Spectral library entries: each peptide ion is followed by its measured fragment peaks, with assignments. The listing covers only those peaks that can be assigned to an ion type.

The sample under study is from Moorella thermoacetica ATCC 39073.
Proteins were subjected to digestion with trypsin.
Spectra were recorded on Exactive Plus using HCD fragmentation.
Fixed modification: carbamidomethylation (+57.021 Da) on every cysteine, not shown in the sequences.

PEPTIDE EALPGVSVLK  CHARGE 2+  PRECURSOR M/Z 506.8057
<peaks>
> x: 72.081 h: 0.29 label: Imm-V
> x: 84.045 h: 0.12 label: Imm-E-H2O
> x: 84.081 h: 0.09 label: Imm-K-NH3
> x: 86.097 h: 1.00 label: Imm-L/I
> x: 102.055 h: 0.06 label: a1
> x: 129.102 h: 0.14 label: y1-H2O
> x: 130.086 h: 0.04 label: y1-NH3
> x: 147.112 h: 0.09 label: y1
> x: 155.081 h: 0.09 label: int. PG
> x: 157.097 h: 0.05 label: int. GV
> x: 157.133 h: 0.07 label: int. AL-CO
> x: 173.092 h: 0.15 label: a2
> x: 183.076 h: 0.11 label: b2-H2O
> x: 185.128 h: 0.03 label: int. AL
> x: 187.107 h: 0.03 label: int. VS
> x: 201.087 h: 0.36 label: b2
> x: 254.149 h: 0.07 label: int. PGV
> x: 260.197 h: 0.04 label: y2
> x: 268.165 h: 0.03 label: int. LPG
> x: 341.180 h: 0.03 label: int. PGVS
> x: 350.223 h: 0.44 label: y7++
> x: 440.249 h: 0.06 label: int. PGVSV
> x: 446.298 h: 0.06 label: y4
> x: 553.332 h: 0.05 label: int. PGVSVL
> x: 602.385 h: 0.12 label: y6
> x: 699.438 h: 0.39 label: y7
</peaks>
Assignment confidence: 99%

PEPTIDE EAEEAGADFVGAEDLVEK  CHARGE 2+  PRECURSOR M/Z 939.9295
<peaks>
> x: 130.086 h: 0.09 label: y1-NH3
> x: 147.113 h: 0.12 label: y1
> x: 173.092 h: 0.21 label: a2
> x: 183.076 h: 0.34 label: b2-H2O
> x: 201.087 h: 0.51 label: b2
> x: 229.117 h: 0.06 label: int. DL
> x: 241.082 h: 0.34 label: int. EE-H2O
> x: 244.092 h: 0.10 label: int. GAD
> x: 258.109 h: 0.11 label: int. EAG
> x: 258.144 h: 0.18 label: y2-H2O
> x: 259.092 h: 0.39 label: int. EE
> x: 276.155 h: 0.18 label: y2
> x: 312.118 h: 0.56 label: b3-H2O
> x: 315.130 h: 0.13 label: int. AGAD
> x: 329.147 h: 0.07 label: int. EAGA
> x: 330.129 h: 0.53 label: b3
> x: 375.224 h: 0.18 label: y3
> x: 401.164 h: 0.09 label: int. AEEA
> x: 441.160 h: 0.20 label: b4-H2O
> x: 459.170 h: 0.13 label: b4
> x: 488.307 h: 0.22 label: y4
> x: 512.197 h: 0.12 label: b5-H2O
> x: 530.208 h: 0.08 label: b5
> x: 569.218 h: 0.14 label: b6-H2O
> x: 603.333 h: 0.21 label: y5
> x: 640.254 h: 0.07 label: b7-H2O
> x: 658.268 h: 0.06 label: b7
> x: 732.372 h: 0.21 label: y6
> x: 773.290 h: 0.06 label: b8
> x: 803.413 h: 0.15 label: y7
> x: 860.434 h: 1.00 label: y8
> x: 959.503 h: 0.38 label: y9
> x: 1106.571 h: 0.37 label: y10
> x: 1221.597 h: 0.41 label: y11
> x: 1292.641 h: 0.18 label: y12
> x: 1349.658 h: 0.65 label: y13
> x: 1420.693 h: 0.35 label: y14
> x: 1549.740 h: 0.07 label: y15
</peaks>
Assignment confidence: 99%

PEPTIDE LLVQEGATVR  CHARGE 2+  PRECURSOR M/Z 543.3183
<peaks>
> x: 84.045 h: 0.25 label: Imm-E-H2O
> x: 86.097 h: 1.00 label: Imm-L/I
> x: 101.071 h: 0.15 label: Imm-Q
> x: 102.055 h: 0.12 label: Imm-E
> x: 112.087 h: 0.07 label: Imm-R-NH3
> x: 158.092 h: 0.05 label: y1-NH3
> x: 173.129 h: 0.25 label: int. TV-CO
> x: 175.119 h: 0.47 label: y1
> x: 183.113 h: 0.06 label: int. TV-H2O
> x: 185.165 h: 0.10 label: int. LV-CO
> x: 199.180 h: 0.62 label: a2
> x: 200.139 h: 0.05 label: int. VQ-CO
> x: 201.123 h: 0.14 label: int. TV
> x: 213.160 h: 0.06 label: int. LV
> x: 227.175 h: 0.62 label: b2
> x: 228.134 h: 0.16 label: int. VQ
> x: 257.160 h: 0.05 label: y2-NH3
> x: 326.244 h: 0.05 label: b3
> x: 371.696 h: 0.13 label: y7-H2O++
> x: 375.235 h: 0.06 label: y3
> x: 503.293 h: 0.28 label: y5
> x: 632.336 h: 0.36 label: y6
> x: 742.378 h: 0.05 label: y7-H2O
> x: 743.369 h: 0.11 label: y7-NH3
> x: 760.394 h: 0.44 label: y7
> x: 859.461 h: 0.40 label: y8
</peaks>
Assignment confidence: 99%

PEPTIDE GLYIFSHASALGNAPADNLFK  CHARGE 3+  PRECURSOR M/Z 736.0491
<peaks>
> x: 171.112 h: 0.09 label: b2
> x: 243.109 h: 0.07 label: int. GNA
> x: 261.155 h: 0.16 label: y4++
> x: 284.123 h: 0.08 label: int. PAD
> x: 294.180 h: 0.11 label: y2
> x: 334.175 h: 0.24 label: b3
> x: 398.165 h: 0.10 label: int. PADN
> x: 402.715 h: 0.36 label: y7++
> x: 407.264 h: 0.15 label: y3
> x: 511.251 h: 0.16 label: int. YIFS
> x: 521.306 h: 0.12 label: y4
> x: 636.332 h: 0.10 label: y5
> x: 707.370 h: 0.16 label: y6
> x: 804.422 h: 1.00 label: y7
> x: 875.460 h: 0.12 label: y8
> x: 889.458 h: 0.11 label: b8
> x: 958.474 h: 0.07 label: b9-H2O
> x: 976.488 h: 0.08 label: b9
> x: 989.501 h: 0.07 label: y9
> x: 1029.507 h: 0.22 label: b10-H2O
> x: 1046.526 h: 0.17 label: y10
> x: 1047.522 h: 0.32 label: b10
> x: 1160.607 h: 0.09 label: b11
> x: 1217.631 h: 0.09 label: b12
</peaks>
Assignment confidence: 99%

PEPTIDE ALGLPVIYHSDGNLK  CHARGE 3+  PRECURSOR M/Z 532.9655
<peaks>
> x: 110.071 h: 0.26 label: Imm-H
> x: 129.102 h: 0.41 label: y1-H2O
> x: 130.086 h: 0.15 label: y1-NH3
> x: 136.076 h: 0.52 label: Imm-Y
> x: 147.113 h: 0.20 label: y1
> x: 157.133 h: 1.00 label: a2
> x: 185.128 h: 0.45 label: b2
> x: 242.149 h: 0.56 label: b3
> x: 268.166 h: 0.09 label: int. GLP
> x: 284.196 h: 0.09 label: int. LGL
> x: 310.212 h: 0.24 label: int. LPV
> x: 431.262 h: 0.15 label: y4
> x: 523.766 h: 0.13 label: y9++
> x: 546.288 h: 0.13 label: y5
> x: 621.826 h: 0.43 label: y11++
> x: 633.322 h: 0.34 label: y6
> x: 770.378 h: 0.26 label: y7
> x: 933.442 h: 0.28 label: y8
> x: 1046.525 h: 0.16 label: y9
</peaks>
Assignment confidence: 99%